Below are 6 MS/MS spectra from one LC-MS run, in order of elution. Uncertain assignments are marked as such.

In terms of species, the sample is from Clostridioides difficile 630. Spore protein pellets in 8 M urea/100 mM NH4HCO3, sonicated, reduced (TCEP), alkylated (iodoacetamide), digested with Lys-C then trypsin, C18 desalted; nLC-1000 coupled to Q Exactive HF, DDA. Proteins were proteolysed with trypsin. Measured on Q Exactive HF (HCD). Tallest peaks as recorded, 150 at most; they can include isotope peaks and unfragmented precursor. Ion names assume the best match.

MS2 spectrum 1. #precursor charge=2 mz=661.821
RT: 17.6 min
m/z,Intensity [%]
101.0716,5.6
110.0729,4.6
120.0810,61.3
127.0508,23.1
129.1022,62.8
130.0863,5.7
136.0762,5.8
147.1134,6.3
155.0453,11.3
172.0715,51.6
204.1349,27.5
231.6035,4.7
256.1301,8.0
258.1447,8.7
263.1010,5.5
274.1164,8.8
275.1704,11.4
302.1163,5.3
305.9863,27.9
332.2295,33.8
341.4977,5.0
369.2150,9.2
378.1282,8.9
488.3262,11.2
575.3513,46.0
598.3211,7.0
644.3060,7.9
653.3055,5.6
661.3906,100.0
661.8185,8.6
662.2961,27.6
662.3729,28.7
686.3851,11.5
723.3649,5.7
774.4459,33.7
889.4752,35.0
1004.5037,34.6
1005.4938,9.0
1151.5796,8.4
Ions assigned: 101.0716 imm(Q); 120.0810 imm(F); 129.1022 y1-H2O; 130.0863 y1-NH3; 147.1134 y1; 155.0453 b2-NH3; 172.0715 b2; 263.1010 int(FD); 302.1163 b3-NH3; 332.2295 y2; 378.1282 int(FDD); 488.3262 y4; 575.3513 y5; 653.3055 parent-NH3^2+; 661.8185 parent^2+; 686.3851 y6-NH3; 774.4459 y7; 889.4752 y8; 1004.5037 y9; 1151.5796 y10
Call: GNFDDAQSGVK[Carbamidomethyl]K - moderate, 75%

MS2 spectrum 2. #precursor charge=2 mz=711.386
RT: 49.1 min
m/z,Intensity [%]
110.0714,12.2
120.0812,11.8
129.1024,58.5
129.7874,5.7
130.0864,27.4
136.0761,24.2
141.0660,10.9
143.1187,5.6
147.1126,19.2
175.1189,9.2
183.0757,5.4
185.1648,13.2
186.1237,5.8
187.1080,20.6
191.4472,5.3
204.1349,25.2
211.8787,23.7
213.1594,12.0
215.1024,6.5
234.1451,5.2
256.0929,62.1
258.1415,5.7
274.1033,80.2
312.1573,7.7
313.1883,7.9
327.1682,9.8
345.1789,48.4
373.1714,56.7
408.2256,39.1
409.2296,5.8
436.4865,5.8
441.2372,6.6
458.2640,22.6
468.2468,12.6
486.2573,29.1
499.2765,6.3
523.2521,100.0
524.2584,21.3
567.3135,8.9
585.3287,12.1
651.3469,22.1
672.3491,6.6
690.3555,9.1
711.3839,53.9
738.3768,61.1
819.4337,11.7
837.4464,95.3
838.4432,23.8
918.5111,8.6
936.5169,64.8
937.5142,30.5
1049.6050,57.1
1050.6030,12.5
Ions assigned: 120.0812 imm(F); 129.1024 y1-H2O; 130.0864 y1-NH3; 141.0660 b2-H2O; 147.1126 y1; 185.1648 int(VL-CO); 186.1237 y2-H2O; 187.1080 y2-NH3; 204.1349 y2; 213.1594 int(VL); 215.1024 int(DV); 256.0929 b3-H2O; 274.1033 b3; 345.1789 a4; 373.1714 b4; 408.2256 y4; 409.2296 y4 isotope; 458.2640 a5; 468.2468 b5-H2O; 486.2573 b5; 523.2521 y5; 524.2584 y5 isotope; 567.3135 b6-H2O; 585.3287 b6; 651.3469 y6; 711.3839 parent^2+; 738.3768 y7; 819.4337 y8-H2O; 837.4464 y8; 838.4432 y8 isotope; 918.5111 y9-H2O; 936.5169 y9; 937.5142 y9 isotope; 1049.6050 y10; 1050.6030 y10 isotope
Call: GTDVLVVSKN[Deamidated]GFGK - very high, 99%
Modified residues: deamidation on N10; Explained intensity: 88%; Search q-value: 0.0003

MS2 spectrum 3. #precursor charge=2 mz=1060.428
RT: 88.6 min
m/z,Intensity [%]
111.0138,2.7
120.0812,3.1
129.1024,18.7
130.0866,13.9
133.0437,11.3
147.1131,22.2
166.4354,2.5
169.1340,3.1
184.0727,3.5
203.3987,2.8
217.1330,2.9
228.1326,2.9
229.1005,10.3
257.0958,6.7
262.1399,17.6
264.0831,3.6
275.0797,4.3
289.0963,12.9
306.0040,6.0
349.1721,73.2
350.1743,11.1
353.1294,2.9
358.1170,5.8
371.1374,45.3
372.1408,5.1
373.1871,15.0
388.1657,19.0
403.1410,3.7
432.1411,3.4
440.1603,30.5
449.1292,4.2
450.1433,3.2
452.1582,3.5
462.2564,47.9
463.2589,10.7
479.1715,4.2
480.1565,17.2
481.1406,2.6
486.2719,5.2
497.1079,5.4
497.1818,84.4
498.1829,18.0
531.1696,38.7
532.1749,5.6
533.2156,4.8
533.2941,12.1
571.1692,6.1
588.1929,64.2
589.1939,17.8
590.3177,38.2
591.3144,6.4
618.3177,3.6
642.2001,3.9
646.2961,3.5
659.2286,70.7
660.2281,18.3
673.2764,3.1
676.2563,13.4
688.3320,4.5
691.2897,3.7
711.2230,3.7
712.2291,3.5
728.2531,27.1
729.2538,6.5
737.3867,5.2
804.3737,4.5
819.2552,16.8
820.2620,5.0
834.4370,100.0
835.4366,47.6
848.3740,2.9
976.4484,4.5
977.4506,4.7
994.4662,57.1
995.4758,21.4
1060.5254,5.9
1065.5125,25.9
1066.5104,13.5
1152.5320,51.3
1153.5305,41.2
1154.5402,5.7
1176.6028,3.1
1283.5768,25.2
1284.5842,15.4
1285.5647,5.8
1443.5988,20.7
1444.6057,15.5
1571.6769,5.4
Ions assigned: 120.0812 imm(F); 129.1024 y1-H2O; 130.0866 y1-NH3; 133.0437 a1; 147.1131 y1; 228.1326 int(LN); 262.1399 y2; 275.0797 int(NC[Carbamidomethyl]); 289.0963 int(C[Carbamidomethyl]GA); 349.1721 y3; 350.1743 y3 isotope; 371.1374 b3-NH3; 372.1408 b3-NH3 isotope; 373.1871 int(PFGA); 388.1657 b3; 403.1410 int(NC[Carbamidomethyl]GA); 449.1292 int(C[Carbamidomethyl]GAC[Carbamidomethyl]); 462.2564 y4; 463.2589 y4 isotope; 486.2719 int(PFGAI); 531.1696 b4-NH3; 532.1749 b4-NH3 isotope; 533.2941 y5; 588.1929 b5-NH3; 589.1939 b5-NH3 isotope; 590.3177 y6; 659.2286 b6-NH3; 660.2281 b6-NH3 isotope; 676.2563 b6; 737.3867 y7; 819.2552 b7-NH3; 820.2620 b7-NH3 isotope; 834.4370 y8; 835.4366 y8 isotope; 976.4484 y9-H2O; 977.4506 y9-NH3; 994.4662 y9; 995.4758 y9 isotope; 1065.5125 y10; 1066.5104 y10 isotope; 1152.5320 y11; 1153.5305 y11 isotope; 1154.5402 y11 2nd isotope; 1283.5768 y12; 1284.5842 y12 isotope; 1443.5988 y13; 1444.6057 y13 isotope; 1571.6769 y15
Call: C[Carbamidomethyl]LNC[Carbamidomethyl]GAC[Carbamidomethyl]MSAC[Carbamidomethyl]PFGAISDK picked at isotope +1 - moderate, 75% or C[Carbamidomethyl]INC[Carbamidomethyl]GAC[Carbamidomethyl]MSAC[Carbamidomethyl]PFGAISDK picked at isotope +1 - very low, 25%
These differ only by I and L, which have the same mass.

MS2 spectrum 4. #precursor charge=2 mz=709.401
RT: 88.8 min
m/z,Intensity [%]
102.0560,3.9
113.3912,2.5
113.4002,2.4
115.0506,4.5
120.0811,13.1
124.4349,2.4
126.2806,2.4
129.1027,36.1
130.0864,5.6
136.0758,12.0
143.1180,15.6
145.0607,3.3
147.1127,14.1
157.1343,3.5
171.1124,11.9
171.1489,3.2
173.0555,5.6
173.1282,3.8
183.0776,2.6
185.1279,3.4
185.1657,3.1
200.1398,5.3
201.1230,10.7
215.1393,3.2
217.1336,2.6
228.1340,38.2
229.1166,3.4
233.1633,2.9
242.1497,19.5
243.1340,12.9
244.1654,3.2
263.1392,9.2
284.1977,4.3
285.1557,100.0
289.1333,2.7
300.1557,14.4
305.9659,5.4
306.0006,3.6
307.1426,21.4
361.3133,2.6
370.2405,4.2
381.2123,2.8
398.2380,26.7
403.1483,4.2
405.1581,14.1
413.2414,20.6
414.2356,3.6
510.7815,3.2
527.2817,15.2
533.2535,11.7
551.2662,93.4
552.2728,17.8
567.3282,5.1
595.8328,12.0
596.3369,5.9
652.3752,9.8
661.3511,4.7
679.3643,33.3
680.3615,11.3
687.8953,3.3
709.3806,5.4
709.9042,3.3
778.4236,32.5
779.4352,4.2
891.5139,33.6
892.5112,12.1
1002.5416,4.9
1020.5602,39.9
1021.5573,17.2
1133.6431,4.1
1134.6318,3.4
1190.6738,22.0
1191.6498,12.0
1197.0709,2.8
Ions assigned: 102.0560 imm(E); 115.0506 b1; 120.0811 imm(F); 129.1027 y1-H2O; 130.0864 y1-NH3; 143.1180 int(LG-CO); 147.1127 y1; 171.1124 int(LG); 200.1398 a2; 215.1393 int(LE-CO); 228.1340 b2; 243.1340 int(LE); 284.1977 int(LGL); 285.1557 b3; 289.1333 y2-H2O; 300.1557 int(GLE); 307.1426 y2; 398.2380 b4; 405.1581 int(PFC[Carbamidomethyl]); 413.2414 int(LGLE); 510.7815 y8^2+; 527.2817 b5; 533.2535 y4-H2O; 551.2662 y4; 552.2728 y4 isotope; 567.3282 y9^2+; 595.8328 y10^2+; 596.3369 y10^2+ isotope; 652.3752 y11^2+; 679.3643 y5; 680.3615 y5 isotope; 778.4236 y6; 891.5139 y7; 892.5112 y7 isotope; 1002.5416 y8-H2O; 1020.5602 y8; 1021.5573 y8 isotope; 1133.6431 y9; 1190.6738 y10
Call: [Carbamyl]-ALGLEIVKPFC[Carbamidomethyl]K - high, 90%
Modified residues: carbamylation on the N-terminus and carbamidomethylation on C11; Explained intensity: 82%; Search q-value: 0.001

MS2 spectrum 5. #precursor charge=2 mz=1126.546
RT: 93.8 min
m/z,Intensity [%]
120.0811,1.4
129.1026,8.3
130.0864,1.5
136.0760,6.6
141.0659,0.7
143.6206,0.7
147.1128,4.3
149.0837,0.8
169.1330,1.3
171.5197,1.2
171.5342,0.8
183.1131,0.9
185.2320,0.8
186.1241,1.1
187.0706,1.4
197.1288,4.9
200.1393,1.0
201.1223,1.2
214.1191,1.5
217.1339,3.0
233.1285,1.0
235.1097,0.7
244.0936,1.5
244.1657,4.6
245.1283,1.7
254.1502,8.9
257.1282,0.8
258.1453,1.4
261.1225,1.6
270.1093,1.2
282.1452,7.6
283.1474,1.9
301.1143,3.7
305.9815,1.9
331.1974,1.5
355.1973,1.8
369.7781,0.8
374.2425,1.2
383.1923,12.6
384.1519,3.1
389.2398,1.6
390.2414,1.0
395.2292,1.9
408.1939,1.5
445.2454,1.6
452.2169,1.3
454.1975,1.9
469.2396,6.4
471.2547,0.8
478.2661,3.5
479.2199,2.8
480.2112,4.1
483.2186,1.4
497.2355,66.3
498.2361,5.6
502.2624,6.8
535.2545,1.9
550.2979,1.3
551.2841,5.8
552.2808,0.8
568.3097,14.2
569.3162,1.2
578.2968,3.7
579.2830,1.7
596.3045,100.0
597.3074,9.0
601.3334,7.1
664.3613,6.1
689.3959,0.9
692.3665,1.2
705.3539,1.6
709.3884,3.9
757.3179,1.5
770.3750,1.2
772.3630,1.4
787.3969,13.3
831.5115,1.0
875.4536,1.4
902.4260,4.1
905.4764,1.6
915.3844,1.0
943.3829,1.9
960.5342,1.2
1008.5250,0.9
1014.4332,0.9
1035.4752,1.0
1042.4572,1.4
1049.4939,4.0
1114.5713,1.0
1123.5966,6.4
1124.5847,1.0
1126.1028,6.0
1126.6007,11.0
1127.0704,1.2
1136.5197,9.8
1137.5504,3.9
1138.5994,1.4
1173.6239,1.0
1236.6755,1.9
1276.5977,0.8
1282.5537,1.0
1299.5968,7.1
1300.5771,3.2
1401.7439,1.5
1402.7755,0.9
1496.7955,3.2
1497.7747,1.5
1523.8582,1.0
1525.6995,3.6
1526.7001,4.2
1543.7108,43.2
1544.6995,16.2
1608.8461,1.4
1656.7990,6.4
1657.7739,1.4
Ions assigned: 120.0811 imm(F); 129.1026 y1-H2O; 130.0864 y1-NH3; 136.0760 imm(Y); 147.1128 y1; 169.1330 a2; 186.1241 int(NV-CO); 187.0706 int(GE); 197.1288 b2; 214.1191 int(NV); 217.1339 int(PF-CO); 235.1097 int(SF); 244.0936 int(EN); 244.1657 y2; 245.1283 int(PF); 254.1502 b3; 301.1143 int(GEN); 331.1974 y3; 355.1973 a4; 383.1923 b4; 408.1939 int(PFY); 445.2454 y4; 469.2396 a5; 479.2199 b5-H2O; 480.2112 b5-NH3; 497.2355 b5; 498.2361 b5 isotope; 502.2624 y5; 568.3097 a6; 569.3162 a6 isotope; 578.2968 b6-H2O; 579.2830 b6-NH3; 596.3045 b6; 597.3074 b6 isotope; 601.3334 y6; 692.3665 b7-NH3; 709.3884 b7; 757.3179 int(PFYSFD); 770.3750 y8-NH3; 772.3630 y14^2+; 787.3969 y8; 902.4260 y9; 1049.4939 y10; 1136.5197 y11; 1282.5537 y12-NH3; 1299.5968 y12; 1525.6995 y14-H2O; 1526.7001 y14-NH3; 1543.7108 y14; 1656.7990 y15
Call: [Delta:H(2)C(2)]-LGGENVLPFYSFDGEVGNSPK - high, 85%
Modified residues: an acetaldehyde adduct on the N-terminus; Explained intensity: 74%; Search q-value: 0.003

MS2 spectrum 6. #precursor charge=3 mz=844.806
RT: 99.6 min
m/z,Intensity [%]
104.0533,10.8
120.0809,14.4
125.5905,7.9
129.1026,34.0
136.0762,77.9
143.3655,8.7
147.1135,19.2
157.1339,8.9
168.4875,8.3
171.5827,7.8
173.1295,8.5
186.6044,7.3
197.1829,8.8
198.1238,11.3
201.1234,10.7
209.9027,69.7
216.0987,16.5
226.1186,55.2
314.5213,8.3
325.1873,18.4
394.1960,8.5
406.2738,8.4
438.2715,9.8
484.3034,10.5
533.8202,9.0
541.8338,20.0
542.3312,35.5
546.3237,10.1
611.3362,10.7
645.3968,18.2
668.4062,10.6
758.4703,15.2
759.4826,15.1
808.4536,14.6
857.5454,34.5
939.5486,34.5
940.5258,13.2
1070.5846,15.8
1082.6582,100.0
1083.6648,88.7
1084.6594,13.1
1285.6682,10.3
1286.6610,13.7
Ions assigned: 104.0533 imm(M); 129.1026 y1-H2O; 136.0762 imm(Y); 147.1135 y1; 173.1295 int(LS-CO); 198.1238 int(PQ-CO); 201.1234 int(LS); 216.0987 int(SQ); 226.1186 int(PQ); 325.1873 int(PQV); 438.2715 int(PQVL); 484.3034 y9-H2O^2+; 541.8338 y10^2+; 542.3312 y10^2+ isotope; 546.3237 y5; 611.3362 int(PLSEIA); 645.3968 y6; 668.4062 b6; 758.4703 y7; 808.4536 b8-H2O; 857.5454 y8; 939.5486 b9; 1070.5846 b10; 1082.6582 y10; 1083.6648 y10 isotope; 1084.6594 y10 2nd isotope; 1285.6682 b12; 1286.6610 b12 isotope
Call: KPLSEIASIMSQYPQVLVNATIK picked at isotope +2 - low, 45% or KPLSELASIMSQYPQVLVNATIK picked at isotope +2 - low, 45%
These differ only by I and L, which have the same mass.